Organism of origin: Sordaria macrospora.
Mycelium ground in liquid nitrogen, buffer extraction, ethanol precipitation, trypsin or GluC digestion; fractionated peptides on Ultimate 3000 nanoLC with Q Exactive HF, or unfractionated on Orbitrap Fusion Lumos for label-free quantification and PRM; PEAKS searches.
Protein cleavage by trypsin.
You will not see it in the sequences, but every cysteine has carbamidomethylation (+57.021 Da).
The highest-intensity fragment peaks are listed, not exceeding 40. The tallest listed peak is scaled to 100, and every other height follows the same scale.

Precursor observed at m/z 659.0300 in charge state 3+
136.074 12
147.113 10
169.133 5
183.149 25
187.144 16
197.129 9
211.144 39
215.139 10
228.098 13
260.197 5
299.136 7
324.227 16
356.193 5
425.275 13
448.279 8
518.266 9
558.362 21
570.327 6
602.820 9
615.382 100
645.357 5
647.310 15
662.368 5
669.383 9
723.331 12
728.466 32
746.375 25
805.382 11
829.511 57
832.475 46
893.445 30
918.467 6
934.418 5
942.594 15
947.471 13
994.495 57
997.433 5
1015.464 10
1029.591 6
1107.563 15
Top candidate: GKGVDIVYDPVGLVDLSTK
Conf.: probable, 90%
Elemental formula: C89H147N21O29; Calculated monoisotopic mass: 1974.0674 Da; Precursor mass error: +0.4 ppm; Matched intensity: 16%; Bonds covered: 7 of 18; From protein: Enoyl reductase (ER) domain-containing protein (SMACR_01624, A0A8S9A326); Organism: Sordaria macrospora
Labelled peaks:
immonium Y	136.074
y1+	147.113
y4+	448.279
b6+	570.327
y6-NH3+	645.357
y6+	662.368
b7+	669.383
y8+	832.475
b9+	947.471